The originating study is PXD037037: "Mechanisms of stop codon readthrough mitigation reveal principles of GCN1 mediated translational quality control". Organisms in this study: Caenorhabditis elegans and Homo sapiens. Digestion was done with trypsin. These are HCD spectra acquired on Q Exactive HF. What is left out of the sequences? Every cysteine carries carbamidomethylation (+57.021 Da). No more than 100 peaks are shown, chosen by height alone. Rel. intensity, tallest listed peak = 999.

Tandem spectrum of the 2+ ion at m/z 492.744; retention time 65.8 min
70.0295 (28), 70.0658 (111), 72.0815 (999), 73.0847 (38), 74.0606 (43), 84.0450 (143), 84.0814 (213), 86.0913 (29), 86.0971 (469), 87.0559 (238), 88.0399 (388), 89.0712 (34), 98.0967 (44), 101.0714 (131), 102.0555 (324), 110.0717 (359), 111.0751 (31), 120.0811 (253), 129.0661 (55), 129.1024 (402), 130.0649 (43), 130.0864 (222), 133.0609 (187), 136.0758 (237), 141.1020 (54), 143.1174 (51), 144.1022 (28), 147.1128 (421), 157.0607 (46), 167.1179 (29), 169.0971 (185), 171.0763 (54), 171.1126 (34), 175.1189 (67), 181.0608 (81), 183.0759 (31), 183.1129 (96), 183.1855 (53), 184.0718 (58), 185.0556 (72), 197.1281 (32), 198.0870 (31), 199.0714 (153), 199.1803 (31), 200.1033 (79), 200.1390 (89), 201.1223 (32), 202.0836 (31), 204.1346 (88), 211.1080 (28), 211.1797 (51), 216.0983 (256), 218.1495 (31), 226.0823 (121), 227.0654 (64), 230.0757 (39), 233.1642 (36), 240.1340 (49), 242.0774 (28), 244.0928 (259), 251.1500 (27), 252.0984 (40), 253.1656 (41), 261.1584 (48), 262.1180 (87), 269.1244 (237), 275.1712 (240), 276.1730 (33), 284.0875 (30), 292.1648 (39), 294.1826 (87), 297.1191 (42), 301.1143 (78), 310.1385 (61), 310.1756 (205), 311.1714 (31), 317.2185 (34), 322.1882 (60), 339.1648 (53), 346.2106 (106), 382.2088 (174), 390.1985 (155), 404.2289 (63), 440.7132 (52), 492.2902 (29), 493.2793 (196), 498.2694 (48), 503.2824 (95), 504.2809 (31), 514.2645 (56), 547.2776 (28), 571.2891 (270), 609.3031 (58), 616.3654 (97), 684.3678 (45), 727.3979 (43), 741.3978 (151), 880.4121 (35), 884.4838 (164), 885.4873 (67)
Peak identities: y_1 at 147.1128, y_2 at 310.1756, y_4 at 514.2645, y_5 at 571.2891, y_6 at 684.3678, y_7 at 741.3978, b_2 at 244.0928, b_3 at 301.1143, y_1-H2O at 129.1024, y_1-NH3 at 130.0864, y_2-H2O at 292.1648, b_2-H2O at 226.0823, b_2-NH3 at 227.0654, b_3-NH3 at 284.0875, a_1 at 87.0559, a_2 at 216.0983, internal GGF at 262.1180, imm E-H2O at 84.0450, imm K-NH3 at 84.0814, imm L/I at 86.0971, imm E at 102.0555, imm F at 120.0811, imm Y at 136.0758
ID: NEGIGGFYK
Estimated confidence: very strong
Close rivals: none close
PTMs: none
Chemical formula: C45H65N11O14
Intensity explained: 40%
Cleavages seen: 6 of 8
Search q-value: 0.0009
Source protein: Mitochondrial 2-oxodicarboxylate carrier (slc-25a21, O62347)
Protein positions: 54-62
Neutral mass: 983.473 Da
Order not shown by the fragments: N1-E2, G6-F7